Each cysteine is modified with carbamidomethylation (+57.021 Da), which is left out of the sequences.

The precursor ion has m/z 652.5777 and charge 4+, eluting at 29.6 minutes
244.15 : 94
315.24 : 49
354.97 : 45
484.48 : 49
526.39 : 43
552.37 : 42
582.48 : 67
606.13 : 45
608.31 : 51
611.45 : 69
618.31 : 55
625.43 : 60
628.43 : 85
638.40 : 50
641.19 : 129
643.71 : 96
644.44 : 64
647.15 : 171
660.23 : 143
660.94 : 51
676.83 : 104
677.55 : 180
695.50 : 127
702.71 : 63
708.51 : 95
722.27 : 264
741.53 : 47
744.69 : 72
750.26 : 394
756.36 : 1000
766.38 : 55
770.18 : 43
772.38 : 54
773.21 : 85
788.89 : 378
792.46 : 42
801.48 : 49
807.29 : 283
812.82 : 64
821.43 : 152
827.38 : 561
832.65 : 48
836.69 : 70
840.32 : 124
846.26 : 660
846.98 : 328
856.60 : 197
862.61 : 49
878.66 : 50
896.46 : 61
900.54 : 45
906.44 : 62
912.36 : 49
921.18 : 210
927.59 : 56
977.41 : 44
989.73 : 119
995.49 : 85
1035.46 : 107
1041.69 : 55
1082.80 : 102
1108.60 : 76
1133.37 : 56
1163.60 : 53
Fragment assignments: y4 = 526.39 | y11 2+ = 641.19 | y12 2+ = 676.83 | y13 2+ = 750.26 | y15 2+ = 856.60 | y16 2+ = 921.18 | y17 2+ = 989.73 | y17 3+ = 660.23 | y19 2+ = 1082.80 | y19 3+ = 722.27 | y21 3+ = 788.89 | y23 3+ = 846.26 | b3 = 244.15 | b9 = 896.46 | b10 = 995.49 | b11 = 1108.60 | b12 2+ = 628.43 | b18 2+ = 927.59 | b20 2+ = 1041.69 | y5-NH3 = 638.40 | b16 2+ or y22 3+ = 827.38
Hits:
1. AGDVTGEHEVLFAGNREAVELTHR: almost certain, 99%
Formula: C111H175N35O38 | Error: -0.8 ppm | Explained intensity: 47% | Backbone bonds with an ion: 12 of 23 | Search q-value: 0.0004 | Stretches of unproven order: G2-D3, V4-T5, G6-E7, G14-A18, V19-E20, L21-R24

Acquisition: Sample conditions: run type: fraction series; organism: Candidatus Nanohaloarchaeum antarcticus with Halorubrum lacusprofundi (enrichment co-culture); material: cells (whole cell protein extract); extract: SDS-PAGE gel slice, in-gel trypsin digest; fraction: gel slice below 52 kDa. Digestion enzyme: trypsin. Acquisition was done on Orbitrap Fusion Lumos. Low-resolution MS/MS; allow 0.5 m/z on fragment masses.